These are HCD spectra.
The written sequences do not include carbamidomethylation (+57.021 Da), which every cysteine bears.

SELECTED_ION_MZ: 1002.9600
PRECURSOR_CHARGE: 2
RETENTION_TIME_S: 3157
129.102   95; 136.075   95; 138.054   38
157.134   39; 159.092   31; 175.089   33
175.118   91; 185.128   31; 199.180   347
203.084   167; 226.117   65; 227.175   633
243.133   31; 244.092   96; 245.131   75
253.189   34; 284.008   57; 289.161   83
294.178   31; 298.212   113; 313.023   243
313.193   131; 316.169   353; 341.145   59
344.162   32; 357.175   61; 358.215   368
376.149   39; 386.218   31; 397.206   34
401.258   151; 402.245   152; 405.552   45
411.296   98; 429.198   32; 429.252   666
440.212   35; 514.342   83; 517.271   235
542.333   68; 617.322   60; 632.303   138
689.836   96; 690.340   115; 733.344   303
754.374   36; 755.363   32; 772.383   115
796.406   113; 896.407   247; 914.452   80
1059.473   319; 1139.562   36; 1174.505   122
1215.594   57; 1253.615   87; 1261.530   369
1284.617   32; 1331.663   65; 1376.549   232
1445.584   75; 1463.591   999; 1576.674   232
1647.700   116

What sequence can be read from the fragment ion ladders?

Precursor: m/z 1002.9600; charge: 2+; neutral mass: 2003.905 Da.

In the y series, reading runs from the C-terminus and begins at water plus a proton (19.018):
y1 175.118: +156.100 = R
y2 289.161: +114.043 = N
y3 402.245: +113.084 = L/I
y4 517.271: +115.026 = D
y5 632.303: +115.032 = D
y6 733.344: +101.041 = T
y7 896.407: +163.063 = Y
y8 1059.473: +163.066 = Y
y9 1174.505: +115.032 = D
y10 1261.530: +87.025 = S
y11 1376.549: +115.019 = D
y12 1463.591: +87.042 = S
y13 1576.674: +113.083 = L/I
y14 1647.700: +71.026 = A
MH+ - last y ion: 357.21 = an open gap

b ions, from the N-terminus, starting at a proton (1.007):
b2 227.175: +226.168 = possibly L/I + L/I
b3 358.215: +131.040 = M
b4 429.252: +71.037 = A
b5 542.333: +113.081 = L/I

The steps fix <226.168>MALSDSDYYTDDLNR, where a mass stands for residues that they leave open. Leu and Ile weigh the same, so both are written L.

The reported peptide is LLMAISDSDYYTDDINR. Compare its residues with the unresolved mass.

226.168 Da is LL, whose residues add up to 226.168.
Total: 2003.915 Da calculated, 2003.905 Da from the precursor.

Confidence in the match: very high, 99%
Peaks accounted for: 1463.591 -> y12 | 429.252 -> b4 | 227.175 -> b2 | 1261.530 -> y10 | 358.215 -> b3 | 316.169 -> int LMA | 199.180 -> a2 | 1059.473 -> y8 | 733.344 -> y6 | 896.407 -> y7 | 517.271 -> y4 | 1376.549 -> y11 | 1576.674 -> y13 | 203.084 -> int MA | 402.245 -> y3 | 401.258 -> a4 | 632.303 -> y5 | 1174.505 -> y9 | 1647.700 -> y14 | 136.075 -> immonium Y | 175.118 -> y1 | 289.161 -> y2 | 514.342 -> a5 | 1445.584 -> y12-18 | 245.131 -> int LM | 542.333 -> b5 | 157.134 -> int AI-28 | 175.089 -> int MA-28 | 185.128 -> int AI